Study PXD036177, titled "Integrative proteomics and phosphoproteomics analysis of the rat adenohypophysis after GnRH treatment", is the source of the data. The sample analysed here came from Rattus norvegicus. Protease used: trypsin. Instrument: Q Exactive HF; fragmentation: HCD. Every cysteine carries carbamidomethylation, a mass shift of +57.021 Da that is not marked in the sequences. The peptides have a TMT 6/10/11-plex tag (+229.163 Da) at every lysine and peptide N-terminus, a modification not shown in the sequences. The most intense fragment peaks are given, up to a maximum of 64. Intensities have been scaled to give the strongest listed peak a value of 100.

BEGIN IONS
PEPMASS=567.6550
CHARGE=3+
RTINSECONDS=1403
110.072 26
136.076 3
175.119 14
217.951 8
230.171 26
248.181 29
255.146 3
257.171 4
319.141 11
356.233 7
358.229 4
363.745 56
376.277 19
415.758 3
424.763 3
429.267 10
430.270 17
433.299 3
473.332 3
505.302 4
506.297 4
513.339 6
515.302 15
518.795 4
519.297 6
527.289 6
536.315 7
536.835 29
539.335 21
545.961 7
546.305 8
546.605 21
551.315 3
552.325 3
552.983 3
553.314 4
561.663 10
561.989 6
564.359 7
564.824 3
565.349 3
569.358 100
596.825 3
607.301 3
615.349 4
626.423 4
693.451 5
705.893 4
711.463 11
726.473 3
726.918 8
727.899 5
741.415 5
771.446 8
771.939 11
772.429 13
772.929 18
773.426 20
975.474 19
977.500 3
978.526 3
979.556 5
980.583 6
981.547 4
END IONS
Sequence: GAAWSGTDPKPR (fairly high, 90%)
Mods: only the fixed ones | Elemental formula: C70[13C]8H123N19[15N]2O21 | Calculated mass: 1699.9411 Da | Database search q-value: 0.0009 | Protein match: Carbohydrate sulfotransferase (Chst14, B2GV63) | Neutral mass: 1699.943 Da | Residues the ladder does not order: G1-A2, S5-D8, P9-P11
Fragment matches:
y1	175.119
intact tag	230.171
y2-NH3	255.146
b2	358.229
y4²⁺	363.745
b3	429.267
b4	615.349
b8	975.474